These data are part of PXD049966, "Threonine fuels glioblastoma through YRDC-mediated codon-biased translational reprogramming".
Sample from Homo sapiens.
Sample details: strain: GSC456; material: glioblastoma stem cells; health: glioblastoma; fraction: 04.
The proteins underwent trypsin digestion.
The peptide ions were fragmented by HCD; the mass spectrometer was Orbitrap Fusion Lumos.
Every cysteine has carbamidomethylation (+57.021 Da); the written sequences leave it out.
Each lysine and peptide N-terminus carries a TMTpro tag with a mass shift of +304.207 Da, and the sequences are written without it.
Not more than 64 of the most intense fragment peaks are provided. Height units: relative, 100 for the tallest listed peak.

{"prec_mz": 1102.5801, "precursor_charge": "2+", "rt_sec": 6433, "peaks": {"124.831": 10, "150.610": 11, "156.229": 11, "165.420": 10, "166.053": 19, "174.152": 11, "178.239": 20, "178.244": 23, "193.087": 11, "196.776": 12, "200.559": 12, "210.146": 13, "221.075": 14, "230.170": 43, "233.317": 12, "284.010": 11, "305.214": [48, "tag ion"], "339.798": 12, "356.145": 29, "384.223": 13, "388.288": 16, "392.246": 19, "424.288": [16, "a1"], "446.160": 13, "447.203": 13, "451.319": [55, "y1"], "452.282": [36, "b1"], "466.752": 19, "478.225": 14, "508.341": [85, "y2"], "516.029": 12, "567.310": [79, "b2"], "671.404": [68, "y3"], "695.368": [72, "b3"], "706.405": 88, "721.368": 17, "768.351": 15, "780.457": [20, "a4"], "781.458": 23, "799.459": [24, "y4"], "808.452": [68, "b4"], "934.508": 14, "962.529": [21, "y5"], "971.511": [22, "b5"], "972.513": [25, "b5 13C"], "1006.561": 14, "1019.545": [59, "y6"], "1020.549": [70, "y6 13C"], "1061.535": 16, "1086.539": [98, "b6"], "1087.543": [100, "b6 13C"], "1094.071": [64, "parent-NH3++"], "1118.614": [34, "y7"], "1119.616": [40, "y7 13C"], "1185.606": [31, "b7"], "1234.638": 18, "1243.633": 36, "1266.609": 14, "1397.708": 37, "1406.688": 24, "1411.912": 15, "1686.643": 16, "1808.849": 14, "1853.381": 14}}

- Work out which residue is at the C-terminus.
  Lysine, i.e. K.

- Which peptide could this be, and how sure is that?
  1. FDQIYDVGYQYGK	0.99

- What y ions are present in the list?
  y1, y2, y3, y4, y5, y6 and y7.

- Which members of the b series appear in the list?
  b1, b2, b3, b4, b5, b6 and b7.

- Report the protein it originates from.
  Patatin-like phospholipase domain-containing protein 6 (PNPLA6, Q8IY17), residues 1239 to 1251.